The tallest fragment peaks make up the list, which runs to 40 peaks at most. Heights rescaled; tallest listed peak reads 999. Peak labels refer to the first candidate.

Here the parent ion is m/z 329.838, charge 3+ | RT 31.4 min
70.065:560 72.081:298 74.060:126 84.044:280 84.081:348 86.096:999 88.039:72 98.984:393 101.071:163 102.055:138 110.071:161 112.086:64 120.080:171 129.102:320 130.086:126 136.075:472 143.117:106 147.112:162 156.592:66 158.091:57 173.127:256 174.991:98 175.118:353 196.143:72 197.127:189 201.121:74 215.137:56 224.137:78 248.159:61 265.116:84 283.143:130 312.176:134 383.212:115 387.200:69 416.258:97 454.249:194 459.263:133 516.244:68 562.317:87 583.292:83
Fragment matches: {"175.12": "y1", "312.18": "y2", "156.59": "y2^2+", "383.21": "y3", "454.25": "y4", "583.29": "y5", "158.09": "y1-NH3", "283.14": "y5-H2O^2+", "224.14": "b2-H2O", "387.20": "b3-H2O", "516.24": "b4-H2O", "101.07": "a1", "84.04": "imm. E-H2O", "86.10": "imm. L/I", "102.06": "imm. E", "110.07": "imm. H", "112.09": "imm. R-NH3", "136.08": "imm. Y"}
Assignment: QLYEAAHR (99%)
PTMs: none
Elemental formula: C43H66N14O13
Bonds covered: 5 of 7
Species: Mus musculus

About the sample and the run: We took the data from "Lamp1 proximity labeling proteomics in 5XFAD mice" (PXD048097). The specimen is from Mus musculus. The sample was digested using trypsin. Instrument: Q Exactive; fragmentation: HCD.